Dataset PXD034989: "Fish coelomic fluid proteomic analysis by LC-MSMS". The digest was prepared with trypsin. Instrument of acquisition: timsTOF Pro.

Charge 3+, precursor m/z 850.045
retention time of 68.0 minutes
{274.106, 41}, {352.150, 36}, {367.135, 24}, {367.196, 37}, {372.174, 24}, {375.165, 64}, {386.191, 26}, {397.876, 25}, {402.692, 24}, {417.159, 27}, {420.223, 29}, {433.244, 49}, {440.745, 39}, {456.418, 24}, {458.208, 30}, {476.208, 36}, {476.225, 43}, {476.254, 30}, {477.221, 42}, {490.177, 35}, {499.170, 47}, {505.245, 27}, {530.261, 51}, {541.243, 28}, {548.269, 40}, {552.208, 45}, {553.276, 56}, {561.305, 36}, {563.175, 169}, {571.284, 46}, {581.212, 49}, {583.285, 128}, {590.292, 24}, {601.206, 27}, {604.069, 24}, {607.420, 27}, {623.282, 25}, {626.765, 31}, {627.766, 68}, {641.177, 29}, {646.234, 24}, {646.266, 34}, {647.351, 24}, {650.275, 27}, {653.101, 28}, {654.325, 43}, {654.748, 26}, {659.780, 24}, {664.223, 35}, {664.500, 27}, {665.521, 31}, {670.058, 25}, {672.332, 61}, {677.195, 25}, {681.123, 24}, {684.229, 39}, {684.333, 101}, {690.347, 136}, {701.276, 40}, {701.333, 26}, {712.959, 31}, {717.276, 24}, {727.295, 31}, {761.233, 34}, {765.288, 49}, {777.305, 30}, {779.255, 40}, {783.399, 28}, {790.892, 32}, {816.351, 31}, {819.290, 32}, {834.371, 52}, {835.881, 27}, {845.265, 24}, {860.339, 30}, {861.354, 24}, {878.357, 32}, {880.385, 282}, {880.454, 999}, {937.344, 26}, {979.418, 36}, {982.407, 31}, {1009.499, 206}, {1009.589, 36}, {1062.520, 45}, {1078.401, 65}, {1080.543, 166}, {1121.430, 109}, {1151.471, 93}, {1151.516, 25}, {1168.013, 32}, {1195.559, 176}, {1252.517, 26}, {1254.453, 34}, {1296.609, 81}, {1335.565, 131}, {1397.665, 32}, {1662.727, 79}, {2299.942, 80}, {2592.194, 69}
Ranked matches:
#1 TIC(cam)TLTC(cam)EGDTTDAEPVTYSWK - very high, 99%
Matched intensity: 47% | Backbone bonds with an ion: 14 of 21 | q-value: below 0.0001 | Neutral mass: 2547.113 Da
Fragment matches: 420.223 y3; 583.285 y4; 684.333 y5; 783.399 y6; 880.454 y7; 1009.499 y8; 505.245 y8(2+); 1080.543 y9; 1195.559 y10; 1296.609 y11; 1397.665 y12; 375.165 b3; 476.225 b4; 690.347 b6; 979.418 b8; 1151.471 b10; 1252.517 b11; 1062.520 y9-H2O; 458.208 b4-H2O; 571.284 b5-H2O; 672.332 b6-H2O; 1335.565 b12-H2O; 352.150 int. TYS; 417.159 int. TDAE; 548.269 int. PVTYS